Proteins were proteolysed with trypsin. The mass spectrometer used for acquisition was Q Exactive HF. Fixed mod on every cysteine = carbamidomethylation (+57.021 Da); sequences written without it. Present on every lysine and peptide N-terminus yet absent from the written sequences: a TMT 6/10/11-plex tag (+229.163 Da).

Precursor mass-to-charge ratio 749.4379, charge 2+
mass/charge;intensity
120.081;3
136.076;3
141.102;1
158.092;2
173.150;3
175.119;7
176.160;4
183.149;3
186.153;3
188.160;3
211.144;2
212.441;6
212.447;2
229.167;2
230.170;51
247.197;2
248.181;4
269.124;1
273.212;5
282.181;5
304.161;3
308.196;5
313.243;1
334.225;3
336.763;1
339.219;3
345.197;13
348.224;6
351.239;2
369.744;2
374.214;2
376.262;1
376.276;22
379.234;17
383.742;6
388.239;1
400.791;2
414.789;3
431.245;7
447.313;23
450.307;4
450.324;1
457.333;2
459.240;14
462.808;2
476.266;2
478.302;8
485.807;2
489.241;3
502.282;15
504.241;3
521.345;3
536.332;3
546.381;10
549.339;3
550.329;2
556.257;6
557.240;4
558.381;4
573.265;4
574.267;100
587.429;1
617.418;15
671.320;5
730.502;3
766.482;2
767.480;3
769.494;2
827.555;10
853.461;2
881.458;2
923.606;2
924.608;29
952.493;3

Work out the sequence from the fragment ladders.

Precursor m/z 749.4379, charge 2+, neutral mass 1496.861 Da.

The y series is read from the C-terminus and starts from water plus a proton (19.018):
y1 376.276: +357.258 = K(+229.16)
y2 447.313: +71.037 = A
y3 546.381: +99.068 = V
y4 617.418: +71.037 = A
y5 730.502: +113.084 = L/I
y6 827.555: +97.053 = P
y7 924.608: +97.053 = P
Step from the last y ion to MH+: 573.26 = an unassigned stretch

b series, N-terminal residue first, counted from a proton (1.007):
b1 345.197: +344.190 = D with the terminal +229.16
b2 459.240: +114.043 = N
b3 574.267: +115.027 = D
b4 671.320: +97.053 = P
b6 881.458: +210.138 = a gap that may be L/I + P (this step gives no order)
b7 952.493: +71.035 = A
Subtract the last b ion from the whole peptide (MH+, less water): 527.36 = an unassigned stretch

Peptide match DNDPPIAVAK; calc. mass 1496.860 Da. Telling L from I takes more than these masses.

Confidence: 99%
Matched peaks: 376.28 y1+ | 447.31 y2+ | 546.38 y3+ | 617.42 y4+ | 730.50 y5+ | 827.56 y6+ | 924.61 y7+ | 462.81 y7++ | 345.20 b1+ | 459.24 b2+ | 574.27 b3+ | 671.32 b4+ | 881.46 b6+ | 952.49 b7+ | 556.26 b3-H2O+ | 557.24 b3-NH3+ | 431.25 a2+ | 853.46 a6+ | 183.15 internal PI-CO | 211.14 internal PI | 282.18 internal PIA | 308.20 internal PPI | 379.23 internal PPIA | 478.30 internal PPIAV | 549.34 internal PPIAVA | 230.17 whole tag